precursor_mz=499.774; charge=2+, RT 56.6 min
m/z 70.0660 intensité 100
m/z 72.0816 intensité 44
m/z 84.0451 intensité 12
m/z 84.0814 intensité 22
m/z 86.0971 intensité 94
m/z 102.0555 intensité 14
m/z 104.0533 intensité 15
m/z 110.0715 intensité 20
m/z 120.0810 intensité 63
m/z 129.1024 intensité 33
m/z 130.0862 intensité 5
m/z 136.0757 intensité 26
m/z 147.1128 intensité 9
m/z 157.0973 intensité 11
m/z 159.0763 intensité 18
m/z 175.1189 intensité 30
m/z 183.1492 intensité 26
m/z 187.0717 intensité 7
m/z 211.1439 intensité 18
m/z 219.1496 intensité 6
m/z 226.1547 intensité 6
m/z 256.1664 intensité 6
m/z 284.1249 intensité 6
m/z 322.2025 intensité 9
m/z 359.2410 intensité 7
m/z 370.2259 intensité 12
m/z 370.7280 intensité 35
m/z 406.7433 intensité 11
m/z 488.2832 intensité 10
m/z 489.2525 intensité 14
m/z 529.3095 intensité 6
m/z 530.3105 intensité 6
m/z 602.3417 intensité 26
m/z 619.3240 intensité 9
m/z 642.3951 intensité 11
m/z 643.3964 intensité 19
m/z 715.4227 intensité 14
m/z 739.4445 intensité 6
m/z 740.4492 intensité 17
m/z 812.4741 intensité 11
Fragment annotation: {"imm P": 70.0660, "imm L/I": 86.0971, "y1+": 175.1189, "y4+": 602.3417, "int PL-CO": 183.1492, "int PL": 211.1439, "a2+": 159.0763, "y5+": 715.4227, "y3+": 489.2525, "imm Q-NH3": 84.0451, "y6+": 812.4741, "y6++": 406.7433, "b2+": 187.0717, "b3+": 284.1249}
Match: DAPLLWQR (prob. 99%)
Modifications: none | Theoretical neutral mass: 997.5345 Da | Explained intensity: 47% | From protein: Lantibiotic modification protein (MXAN_2857, Q1D8F5)

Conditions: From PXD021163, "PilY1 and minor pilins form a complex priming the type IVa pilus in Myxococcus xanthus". The specimen is from Myxococcus xanthus DK 1622. Sample details: strain: DK1622 derivative. Enzymatic digestion was performed using trypsin. Instrument used: Q Exactive.